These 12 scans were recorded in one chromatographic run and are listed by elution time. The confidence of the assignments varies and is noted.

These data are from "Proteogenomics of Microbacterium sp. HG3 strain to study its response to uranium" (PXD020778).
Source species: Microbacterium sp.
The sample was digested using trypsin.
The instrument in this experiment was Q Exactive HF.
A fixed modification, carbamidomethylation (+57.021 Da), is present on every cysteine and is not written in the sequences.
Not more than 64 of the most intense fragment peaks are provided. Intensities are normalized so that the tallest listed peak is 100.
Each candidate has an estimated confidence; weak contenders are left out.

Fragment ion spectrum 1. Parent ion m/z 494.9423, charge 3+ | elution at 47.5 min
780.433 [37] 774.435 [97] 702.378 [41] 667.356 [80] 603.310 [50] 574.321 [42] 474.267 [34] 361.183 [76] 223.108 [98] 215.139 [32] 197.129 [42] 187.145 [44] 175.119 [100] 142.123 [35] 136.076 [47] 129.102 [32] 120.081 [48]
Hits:
* RPEAAAALVELGER picked at isotope +1	fairly confident, 90%
Cleavages seen: 6 of 13
Order not shown by the fragments: R1-A7, G12-E13
What each peak is: 175.119 = y1, 361.183 = y3, 474.267 = y4, 603.310 = y5, 667.356 = b7, 702.378 = y6, 780.433 = b8

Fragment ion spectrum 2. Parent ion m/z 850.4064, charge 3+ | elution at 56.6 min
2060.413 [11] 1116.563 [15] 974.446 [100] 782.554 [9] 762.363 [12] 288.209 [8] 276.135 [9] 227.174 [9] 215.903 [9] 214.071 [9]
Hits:
* GLGQLNLGM[Oxidation]SEAALAMGSDDPAVADK picked at isotope +2	doubtful, 20%
* GLGQLNLGMSEAALAM[Oxidation]GSDDPAVADK picked at isotope +2	doubtful, 20%
* GLGQLN[Deamidated]LGM[Oxidation]SEAALAMGSDDPAVADK picked at isotope +1	doubtful, 15%
* EAFQLHQLNHDEIPDTDEELR	doubtful, 15%
What each peak is for the first candidate: 974.446 = y10

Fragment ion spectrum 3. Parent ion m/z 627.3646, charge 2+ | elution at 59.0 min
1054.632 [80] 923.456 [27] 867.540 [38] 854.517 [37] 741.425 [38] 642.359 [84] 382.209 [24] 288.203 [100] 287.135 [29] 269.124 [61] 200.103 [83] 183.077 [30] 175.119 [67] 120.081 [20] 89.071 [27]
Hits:
* AQSLIVPAADLR	confident, 99%
Cleavages seen: 7 of 11
Order not shown by the fragments: A1-Q2, P7-D10
What each peak is: 175.119 = y1, 183.077 = b2-NH3, 200.103 = b2, 269.124 = b3-H2O, 287.135 = b3, 288.203 = y2, 382.209 = b4-H2O, 642.359 = y6, 741.425 = y7, 854.517 = y8, 1054.632 = y10

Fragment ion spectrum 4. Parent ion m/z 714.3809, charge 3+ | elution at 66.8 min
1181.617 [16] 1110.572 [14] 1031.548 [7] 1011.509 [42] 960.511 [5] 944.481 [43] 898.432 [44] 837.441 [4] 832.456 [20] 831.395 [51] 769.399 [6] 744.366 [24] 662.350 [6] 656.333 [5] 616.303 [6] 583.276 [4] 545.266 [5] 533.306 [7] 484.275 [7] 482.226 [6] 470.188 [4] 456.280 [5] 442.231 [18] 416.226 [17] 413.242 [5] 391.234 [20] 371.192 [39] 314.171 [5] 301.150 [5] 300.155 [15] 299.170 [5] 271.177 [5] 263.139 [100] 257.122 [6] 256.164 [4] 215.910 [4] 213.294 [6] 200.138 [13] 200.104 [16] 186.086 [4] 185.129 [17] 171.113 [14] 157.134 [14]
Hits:
* AGATKPNEEIVAQGLEAAKPF	confident, 99%
Cleavages seen: 11 of 20
Order not shown by the fragments: A1-A3, K5-E9, G14-L15, P20-F21
What each peak is: 171.113 = int. VA, 186.086 = int. QG, 200.104 = b3, 200.138 = int. AK, 257.122 = int. AQG, 263.139 = y2, 271.177 = int. AAK, 299.170 = int. VAQ, 300.155 = int. GLE, 301.150 = b4, 314.171 = int. LEA, 371.192 = int. GLEA, 391.234 = y3, 413.242 = int. EIVA, 470.188 = int. PNEE, 533.306 = y5, 583.276 = int. PNEEI, 662.350 = y6, 832.456 = y8, 898.432 = b9, 960.511 = y9, 1011.509 = b10, 1031.548 = y10, 1110.572 = b11, 1181.617 = b12

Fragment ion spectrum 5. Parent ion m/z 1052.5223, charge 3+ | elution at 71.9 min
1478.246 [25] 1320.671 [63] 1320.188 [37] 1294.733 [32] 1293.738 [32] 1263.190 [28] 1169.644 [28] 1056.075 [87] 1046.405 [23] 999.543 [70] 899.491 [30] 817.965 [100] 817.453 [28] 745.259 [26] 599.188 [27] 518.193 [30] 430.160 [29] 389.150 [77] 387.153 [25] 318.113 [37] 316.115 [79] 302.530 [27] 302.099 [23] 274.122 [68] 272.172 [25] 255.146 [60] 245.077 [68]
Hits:
* AMADENGEQVLEAYPSRPVQ[Deamidated]VQGLNSVPR	doubtful, 35%
* AMADENGEQVLEAYPSRPVQVQ[Deamidated]GLNSVPR	doubtful, 25%
* AMADENGEQVLEAYPSRPVQVQGLN[Deamidated]SVPR	doubtful, 25%
From protein: Translation initiation factor IF-2 (infB, A0AAJ5SH03)
Residues: 636-664
What each peak is for the first candidate: 245.077 = int. DE, 255.146 = y2-NH3, 272.172 = y2, 274.122 = b3, 316.115 = int. ADE, 318.113 = int. MAD, 389.150 = b4, 430.160 = int. ADEN, 518.193 = b5, 817.965 = y15++, 899.491 = y16++, 999.543 = y18++, 1056.075 = y19++, 1169.644 = y21++, 1294.733 = y12

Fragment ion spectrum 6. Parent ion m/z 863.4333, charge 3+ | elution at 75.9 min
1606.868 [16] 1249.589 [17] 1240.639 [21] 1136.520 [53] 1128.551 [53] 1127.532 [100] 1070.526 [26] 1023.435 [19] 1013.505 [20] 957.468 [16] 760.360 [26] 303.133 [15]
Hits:
* AAEKTDEYDLIVLGGGPVGENVADR	fairly confident, 90%
Cleavages seen: 8 of 24
Order not shown by the fragments: A1-D9, G16-V18, G19-R25
What each peak is: 760.360 = y7, 1013.505 = y10, 1023.435 = b9, 1070.526 = y11, 1127.532 = y12, 1136.520 = b10, 1240.639 = y13, 1249.589 = b11

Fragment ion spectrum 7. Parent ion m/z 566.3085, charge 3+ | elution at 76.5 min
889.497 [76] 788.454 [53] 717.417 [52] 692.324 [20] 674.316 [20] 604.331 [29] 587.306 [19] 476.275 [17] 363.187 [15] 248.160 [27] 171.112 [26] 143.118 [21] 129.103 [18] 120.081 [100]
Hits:
* VAGTSEFITAIQLDTK picked at isotope +3	confident, 99%
Cleavages seen: 9 of 15
From protein: Polyribonucleotide nucleotidyltransferase (pnp, A0A147F1T9)
Residues: 536-551
Order not shown by the fragments: V1-A2, G3-F7, T15-K16
What each peak is: 120.081 = imm F, 129.103 = y1-H2O, 143.118 = a2, 171.112 = b2, 248.160 = y2, 363.187 = y3, 476.275 = y4, 587.306 = y5-NH3, 604.331 = y5, 674.316 = b7-H2O, 692.324 = b7, 717.417 = y6, 788.454 = y7, 889.497 = y8

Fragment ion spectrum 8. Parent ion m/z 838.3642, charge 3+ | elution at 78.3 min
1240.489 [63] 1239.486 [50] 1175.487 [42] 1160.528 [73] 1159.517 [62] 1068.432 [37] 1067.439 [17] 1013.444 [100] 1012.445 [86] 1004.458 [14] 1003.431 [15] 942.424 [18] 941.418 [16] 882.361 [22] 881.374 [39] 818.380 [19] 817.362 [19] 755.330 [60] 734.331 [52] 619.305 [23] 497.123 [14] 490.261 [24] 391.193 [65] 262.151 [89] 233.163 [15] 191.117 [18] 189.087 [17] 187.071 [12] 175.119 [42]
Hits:
* DVSDSHVWAYLGDGEM[Oxidation]DEVESR picked at isotope +1	fairly confident, 90%
Cleavages seen: 9 of 21
Order not shown by the fragments: D1-L11, G12-D13, G14-E15
What each peak is: 175.119 = y1, 262.151 = y2, 391.193 = y3, 490.261 = y4, 619.305 = y5, 734.331 = y6, 881.374 = y7, 1003.431 = y9-CH4SO, 1067.439 = y9, 1175.487 = y11-CH4SO, 1239.486 = y11, 1240.489 = y11 M+1

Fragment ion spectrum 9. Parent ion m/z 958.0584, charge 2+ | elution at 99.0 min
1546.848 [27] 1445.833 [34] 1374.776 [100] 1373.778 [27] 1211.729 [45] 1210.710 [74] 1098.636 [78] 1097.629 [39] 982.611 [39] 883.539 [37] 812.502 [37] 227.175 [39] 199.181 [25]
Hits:
* ILAATAYLDVAPTVVAVAR picked at isotope +1	fairly confident, 90%
Cleavages seen: 7 of 18
Order not shown by the fragments: A3-A6, P12-R19
What each peak is: 199.181 = a2, 227.175 = b2, 812.502 = y8, 883.539 = y9, 982.611 = y10, 1097.629 = y11, 1098.636 = y11 M+1, 1210.710 = y12, 1373.778 = y13, 1374.776 = y13 M+1

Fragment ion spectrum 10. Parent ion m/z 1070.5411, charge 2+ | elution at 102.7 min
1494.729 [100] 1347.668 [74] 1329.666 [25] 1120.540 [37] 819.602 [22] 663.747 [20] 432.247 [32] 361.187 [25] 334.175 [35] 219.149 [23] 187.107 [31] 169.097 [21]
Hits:
* SVFVNVFGGITACDAVAN[Deamidated]GIK	fairly confident, 85%
Cleavages seen: 6 of 20
From protein: Succinate--CoA ligase [ADP-forming] subunit beta (sucC, A0AAD3X1V0)
Residues: 311-331
Order not shown by the fragments: S1-V2, V4-V6, G8-I10, T11-A17, N18-K21
What each peak is: 169.097 = b2-H2O, 187.107 = b2, 334.175 = b3, 361.187 = int. FVN, 432.247 = y4, 1120.540 = y11, 1329.666 = y14-H2O, 1347.668 = y14, 1494.729 = y15

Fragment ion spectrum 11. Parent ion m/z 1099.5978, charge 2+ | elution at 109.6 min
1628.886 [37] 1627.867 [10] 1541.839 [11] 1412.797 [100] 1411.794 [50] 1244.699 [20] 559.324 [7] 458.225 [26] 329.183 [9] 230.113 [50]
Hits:
* TQVEISEPAPFVLIDGDVLR	tentative, 60%
* TQVELSEPAPFVLIDGDVLR	doubtful, 30%
What each peak is for the first candidate: 230.113 = b2, 329.183 = b3, 458.225 = b4, 559.324 = y5, 1411.794 = y13, 1627.867 = y15

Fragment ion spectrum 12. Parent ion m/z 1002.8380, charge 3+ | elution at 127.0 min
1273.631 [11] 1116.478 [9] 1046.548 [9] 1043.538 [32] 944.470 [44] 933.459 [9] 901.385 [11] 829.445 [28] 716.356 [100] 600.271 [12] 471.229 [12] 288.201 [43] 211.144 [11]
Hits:
* QTSFAAVEVIPLM[Oxidation]EEATEVDIPESDIR picked at isotope +1	fairly confident, 90%
Cleavages seen: 8 of 26
Order not shown by the fragments: Q1-V9, P11-A16, T17-E18, P22-D25, I26-R27
What each peak is: 211.144 = int. IP, 288.201 = y2, 716.356 = y6, 829.445 = y7, 933.459 = b9, 944.470 = y8, 1043.538 = y9, 1046.548 = b10, 1273.631 = y11